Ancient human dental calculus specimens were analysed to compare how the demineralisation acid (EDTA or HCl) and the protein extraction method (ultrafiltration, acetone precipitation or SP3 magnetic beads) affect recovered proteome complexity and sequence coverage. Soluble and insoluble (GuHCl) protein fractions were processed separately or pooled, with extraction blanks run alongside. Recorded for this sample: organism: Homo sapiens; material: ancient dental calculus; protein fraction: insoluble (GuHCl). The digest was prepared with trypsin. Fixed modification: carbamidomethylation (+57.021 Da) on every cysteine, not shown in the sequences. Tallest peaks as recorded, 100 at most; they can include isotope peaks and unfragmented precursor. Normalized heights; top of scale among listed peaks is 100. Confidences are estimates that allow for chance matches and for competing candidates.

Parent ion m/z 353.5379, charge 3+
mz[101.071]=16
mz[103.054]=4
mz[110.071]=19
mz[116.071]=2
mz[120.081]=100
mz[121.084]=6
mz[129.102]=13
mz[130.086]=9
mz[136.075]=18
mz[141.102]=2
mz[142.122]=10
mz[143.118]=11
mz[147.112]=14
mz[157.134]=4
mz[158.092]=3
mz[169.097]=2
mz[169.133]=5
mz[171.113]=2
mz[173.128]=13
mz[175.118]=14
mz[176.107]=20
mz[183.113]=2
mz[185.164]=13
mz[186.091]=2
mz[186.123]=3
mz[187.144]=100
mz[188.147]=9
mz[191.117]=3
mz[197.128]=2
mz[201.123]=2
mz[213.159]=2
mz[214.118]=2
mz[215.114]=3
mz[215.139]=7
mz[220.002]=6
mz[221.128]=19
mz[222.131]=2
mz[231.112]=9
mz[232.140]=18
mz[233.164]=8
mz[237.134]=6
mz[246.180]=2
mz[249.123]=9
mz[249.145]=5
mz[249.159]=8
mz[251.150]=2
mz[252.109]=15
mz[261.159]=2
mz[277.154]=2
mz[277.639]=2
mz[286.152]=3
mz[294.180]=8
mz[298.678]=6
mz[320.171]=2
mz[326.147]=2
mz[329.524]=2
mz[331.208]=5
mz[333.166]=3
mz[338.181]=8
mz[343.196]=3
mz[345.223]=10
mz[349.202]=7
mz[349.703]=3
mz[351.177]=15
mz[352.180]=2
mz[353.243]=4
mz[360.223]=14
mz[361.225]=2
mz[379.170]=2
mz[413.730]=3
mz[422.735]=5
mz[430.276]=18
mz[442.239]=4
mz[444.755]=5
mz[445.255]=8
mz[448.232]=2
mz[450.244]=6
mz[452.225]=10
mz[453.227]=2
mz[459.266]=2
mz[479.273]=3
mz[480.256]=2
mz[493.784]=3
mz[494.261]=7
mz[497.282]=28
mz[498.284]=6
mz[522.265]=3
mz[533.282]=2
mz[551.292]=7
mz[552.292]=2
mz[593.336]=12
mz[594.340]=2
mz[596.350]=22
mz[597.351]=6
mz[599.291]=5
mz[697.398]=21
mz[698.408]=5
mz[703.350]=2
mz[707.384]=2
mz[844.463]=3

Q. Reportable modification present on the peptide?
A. Negative.

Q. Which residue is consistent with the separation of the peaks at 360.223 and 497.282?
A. It works out to 137.059, which fits histidine (H) (residue mass 137.059).

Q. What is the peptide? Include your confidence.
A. TIFTVHNVK, 99%

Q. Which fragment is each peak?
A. Imm-H = 110.07, Imm-F = 120.08, Imm-F M+1 = 121.08, y1-H2O = 129.10, y1-NH3 = 130.09, y1 = 147.11, internal TV-CO = 173.13, internal TV-H2O = 183.11, internal NV-CO = 186.12, a2 = 187.14, a2 M+1 = 188.15, b2-H2O = 197.13, internal TV = 201.12, internal NV = 214.12, b2 = 215.14, internal FT-CO = 221.13, internal FT-CO M+1 = 222.13, internal FT-H2O = 231.11, internal IF-CO = 233.16, internal VH = 237.13, y2 = 246.18, internal FT = 249.12, y4++ = 249.15, internal HN = 252.11, internal IF = 261.16, y5++ = 298.68, internal TVH-H2O = 320.17, internal TVH = 338.18, y3-NH3 = 343.20, y6++ = 349.20, y6++ M+1 = 349.70, internal VHN = 351.18, internal VHN M+1 = 352.18, y3 = 360.22, y3 M+1 = 361.23, y7-H2O++ = 413.73, y7++ = 422.74, b8-NH3++ = 448.23, internal VHNV = 450.24, internal TVHN = 452.23, internal TVHN M+1 = 453.23, y8++ = 479.27, y4-NH3 = 480.26, y4 = 497.28, y4 M+1 = 498.28, y5 = 596.35, y5 M+1 = 597.35, y6 = 697.40, y6 M+1 = 698.41, y7 = 844.46

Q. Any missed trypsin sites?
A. No, none.

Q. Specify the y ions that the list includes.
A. y1, y2, y3, y4, y5, y6, y7 and y8.

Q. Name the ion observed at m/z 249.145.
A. m/z: 249.145 | Ion: y4++ | Description: the last 4 residues (HNVK), charge 2+